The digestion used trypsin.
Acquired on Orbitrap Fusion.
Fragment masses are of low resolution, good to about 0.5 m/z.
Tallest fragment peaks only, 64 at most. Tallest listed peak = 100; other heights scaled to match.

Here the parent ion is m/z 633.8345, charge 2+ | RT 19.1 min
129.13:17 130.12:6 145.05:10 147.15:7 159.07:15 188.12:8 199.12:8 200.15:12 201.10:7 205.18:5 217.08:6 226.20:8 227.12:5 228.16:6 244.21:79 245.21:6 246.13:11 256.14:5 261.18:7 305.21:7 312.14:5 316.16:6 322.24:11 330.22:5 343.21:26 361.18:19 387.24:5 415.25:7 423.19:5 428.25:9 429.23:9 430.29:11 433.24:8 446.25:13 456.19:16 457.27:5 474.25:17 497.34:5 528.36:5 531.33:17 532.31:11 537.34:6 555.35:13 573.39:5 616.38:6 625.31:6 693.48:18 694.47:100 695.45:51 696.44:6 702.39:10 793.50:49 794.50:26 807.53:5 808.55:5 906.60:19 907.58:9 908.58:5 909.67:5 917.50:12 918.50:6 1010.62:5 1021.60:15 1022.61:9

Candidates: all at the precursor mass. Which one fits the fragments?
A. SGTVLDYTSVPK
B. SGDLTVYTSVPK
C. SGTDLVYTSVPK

Select C (SGTDLVYTSVPK). A count of matched b and y ions gives 10 for A, 10 for B and 14 for C.

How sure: high, 99%
Annotation:
y1-H2O+	129.13
b2+	145.05
y1+	147.15
y2-H2O+	226.20
b3-H2O+	228.16
y2+	244.21
b3+	246.13
b4-H2O+ or y3+	343.21
b4+	361.18
y4+	430.29
a5+	446.25
b5-H2O+	456.19
b5+	474.25
y5+	531.33
b6-H2O+	555.35
b6+	573.39
y6+	694.47
y6+ 13C	695.45
y7+	793.50
y7+ 13C	794.50
y8+	906.60
y8+ 13C	907.58
y9+	1021.60
y9+ 13C	1022.61